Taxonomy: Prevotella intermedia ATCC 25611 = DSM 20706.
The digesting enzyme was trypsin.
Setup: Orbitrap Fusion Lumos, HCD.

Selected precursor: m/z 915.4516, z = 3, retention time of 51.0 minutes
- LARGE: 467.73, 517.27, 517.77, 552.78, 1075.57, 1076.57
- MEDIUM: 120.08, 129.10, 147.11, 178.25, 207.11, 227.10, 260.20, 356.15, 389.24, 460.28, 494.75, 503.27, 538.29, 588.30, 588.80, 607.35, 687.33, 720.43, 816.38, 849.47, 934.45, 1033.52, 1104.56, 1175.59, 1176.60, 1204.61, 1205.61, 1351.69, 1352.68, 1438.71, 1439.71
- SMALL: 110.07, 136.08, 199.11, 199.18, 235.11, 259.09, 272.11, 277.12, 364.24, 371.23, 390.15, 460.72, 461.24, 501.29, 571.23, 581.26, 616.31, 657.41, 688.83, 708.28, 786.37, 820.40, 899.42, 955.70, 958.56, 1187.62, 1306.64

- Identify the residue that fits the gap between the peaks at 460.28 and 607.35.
  It works out to 147.07, which fits phenylalanine (F) (residue mass 147.07).

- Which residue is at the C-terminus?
  Lysine (K)

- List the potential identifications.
  LIHHN(+0.98)GFNVAAMSFEPEEIFAEIK
ID confidence: 85%
Alternatives: LIHHNGFN(+0.98)VAAMSFEPEEIFAEIK (confidence 10%)
These differ only in where the modification sits.

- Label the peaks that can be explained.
  y_1 147.11 | y_2 260.20 | y_3 389.24 | y_4 460.28 | y_5 607.35 | y_6 720.43 | y_7 849.47 | y_9 1075.57 | y_9^2+ 538.29 | y_10 1204.61 | y_11 1351.69 | y_12 1438.71 | b_3 364.24 | b_4 501.29 | b_7 820.40 | b_8 934.45 | b_8^2+ 467.73 | b_9 1033.52 | b_9^2+ 517.27 | b_10 1104.56 | b_10^2+ 552.78 | b_11 1175.59 | b_11^2+ 588.30 | b_12 1306.64 | y_1-H2O 129.10 | y_3-H2O 371.23 | a_2 199.18 | a_10 1076.57 | int EP-CO 199.11 | int SF-CO 207.11 | int EP 227.10 | int SF 235.11 | int EE 259.09 | int FE 277.12 | int EPE 356.15 | int HHN(+0.98) 390.15 | int EIFA 461.24 | int PEEIFA 687.33 | imm. H 110.07 | imm. F 120.08 | b_11^2+ 13C 588.80 | b_11 13C 1176.60 | y_11 13C 1352.68 | y_12 13C 1439.71

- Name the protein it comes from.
  L-threonine 3-dehydrogenase (PI172_0022, A0AAD1BG63), residues 246 to 269; the same sequence is also encoded elsewhere (other genes: 6).

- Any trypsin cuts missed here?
  There are none.

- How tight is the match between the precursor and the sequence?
  A theoretical m/z of 915.4511 puts the error at +0.5 ppm.

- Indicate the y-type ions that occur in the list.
  y1, y2, y3, y4, y5, y6, y7, y9, y10, y11 and y12.